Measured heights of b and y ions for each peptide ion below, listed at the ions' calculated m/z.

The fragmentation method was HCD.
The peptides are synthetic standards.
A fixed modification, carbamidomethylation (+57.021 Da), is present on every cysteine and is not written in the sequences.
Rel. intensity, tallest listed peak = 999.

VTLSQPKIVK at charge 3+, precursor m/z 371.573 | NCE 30
mz:584.413 int:999 "y5"
mz:799.504 int:699 "y7"
mz:147.113 int:330 "y1"
mz:201.123 int:250 "b2"
mz:400.255 int:250 "y7++"
mz:456.797 int:240 "y8++"
mz:246.181 int:130 "y2"
mz:507.321 int:130 "y9++"
mz:359.265 int:100 "y3"
mz:487.360 int:50 "y4"
mz:712.472 int:50 "y6"
mz:867.530 int:30 "b8"
mz:292.710 int:20 "y5++"
mz:912.588 int:20 "y8"

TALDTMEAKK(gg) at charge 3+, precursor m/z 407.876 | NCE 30
mz:173.092 int:999 "b2"
mz:589.330 int:569 "y4"
mz:460.288 int:440 "y3"
mz:389.251 int:320 "y2"
mz:720.371 int:320 "y5"
mz:936.445 int:280 "y7"
mz:821.419 int:250 "y6"
mz:261.156 int:230 "y1"
mz:401.203 int:80 "b4"
mz:286.176 int:70 "b3"
mz:502.251 int:70 "b5"
mz:360.689 int:40 "y5++"
mz:411.213 int:20 "y6++"
mz:131.081 int:10 "y1++"

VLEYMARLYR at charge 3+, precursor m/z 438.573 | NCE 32
mz:551.279 int:999 "y8++"
mz:607.821 int:719 "y9++"
mz:486.758 int:350 "y7++"
mz:175.119 int:160 "y1"
mz:213.160 int:60 "b2"
mz:451.266 int:50 "y3"
mz:405.226 int:40 "y6++"
mz:338.182 int:20 "y2"
mz:339.706 int:20 "y5++"
mz:809.445 int:10 "y6"